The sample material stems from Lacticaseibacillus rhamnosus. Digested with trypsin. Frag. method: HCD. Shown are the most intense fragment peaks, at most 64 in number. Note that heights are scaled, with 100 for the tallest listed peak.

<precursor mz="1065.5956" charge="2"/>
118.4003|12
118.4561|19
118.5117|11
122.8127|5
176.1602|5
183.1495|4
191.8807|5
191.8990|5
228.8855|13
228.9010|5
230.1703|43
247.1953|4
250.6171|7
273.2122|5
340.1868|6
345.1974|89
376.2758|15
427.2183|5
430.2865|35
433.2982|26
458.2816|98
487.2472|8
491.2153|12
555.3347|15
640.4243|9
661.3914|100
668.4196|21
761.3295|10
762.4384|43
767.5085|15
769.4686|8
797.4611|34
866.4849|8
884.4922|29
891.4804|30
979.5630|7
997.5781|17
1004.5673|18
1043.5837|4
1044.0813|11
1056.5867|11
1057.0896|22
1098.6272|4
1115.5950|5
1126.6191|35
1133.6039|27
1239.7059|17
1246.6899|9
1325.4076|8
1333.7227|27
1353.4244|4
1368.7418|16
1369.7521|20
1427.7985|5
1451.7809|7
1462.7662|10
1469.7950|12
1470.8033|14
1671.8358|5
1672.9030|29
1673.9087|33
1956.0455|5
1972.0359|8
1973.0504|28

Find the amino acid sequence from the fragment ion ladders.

With m/z 1065.5956 and charge 2+, the precursor has a neutral mass of 2129.177 Da.

y ladder as read from the C-terminus, with water plus a proton (19.018) as the base:
y1 376.2758: +357.2580 = K(+229.16)
y2 433.2982: +57.0224 = G
y4 661.3914: +228.0932 = possibly D + L/I, or E + V, or M + P, or N + N
y5 762.4384: +101.0470 = T
y6 891.4804: +129.0420 = E
y7 1004.5673: +113.0869 = L/I
y8 1133.6039: +129.0366 = E
y9 1246.6899: +113.0860 = L/I
y10 1333.7227: +87.0328 = S
y11 1462.7662: +129.0435 = E
y13 1672.9030: +210.1368 = possibly L/I + P
The gap from the last y ion to the whole peptide (MH+) is 457.28, which corresponds to possibly D + L/I, or E + V, after taking off the terminal +229.16

The b ions, taken from the N-terminus, build up from a proton (1.007):
b1 345.1974: +344.1901 = D with the terminal +229.16
b2 458.2816: +113.0842 = L/I
b3 555.3347: +97.0531 = P
b4 668.4196: +113.0849 = L/I
b5 797.4611: +129.0415 = E
b6 884.4922: +87.0311 = S
b7 997.5781: +113.0859 = L/I
b8 1126.6191: +129.0410 = E
b9 1239.7059: +113.0868 = L/I
b10 1368.7418: +129.0359 = E
b11 1469.7950: +101.0532 = T

The steps fix [+229.1629]-DLPLESLELET{228.0932}GK[+229.1629], where a mass stands for residues that they leave open. L = Leu or Ile.

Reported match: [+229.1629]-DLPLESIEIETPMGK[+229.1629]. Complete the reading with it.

Gap 228.0932 -> PM (228.093)
Whole peptide: calculated 2129.170 Da, measured 2129.177.

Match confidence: confident
Matched peaks: 230.1703 is intact tag | 340.1868 is internal PLE | 345.1974 is b1 | 376.2758 is y1 | 427.2183 is internal PLES | 430.2865 is a2 | 433.2982 is y2 | 458.2816 is b2 | 555.3347 is b3 | 640.4243 is a4 | 661.3914 is y4 | 668.4196 is b4 | 762.4384 is y5 | 769.4686 is a5 | 797.4611 is b5 | 866.4849 is b6-18 | 884.4922 is b6 | 891.4804 is y6 | 979.5630 is b7-18 | 997.5781 is b7 | 1004.5673 is y7 | 1056.5867 is parent-18^2+ | 1057.0896 is parent-18^2+ isotope | 1098.6272 is a8 | 1115.5950 is y8-18 | 1126.6191 is b8 | 1133.6039 is y8 | 1239.7059 is b9 | 1246.6899 is y9 | 1333.7227 is y10 | 1368.7418 is b10 | 1369.7521 is b10 isotope | 1451.7809 is b11-18 | 1462.7662 is y11 | 1469.7950 is b11 | 1470.8033 is b11 isotope | 1672.9030 is y13 | 1673.9087 is y13 isotope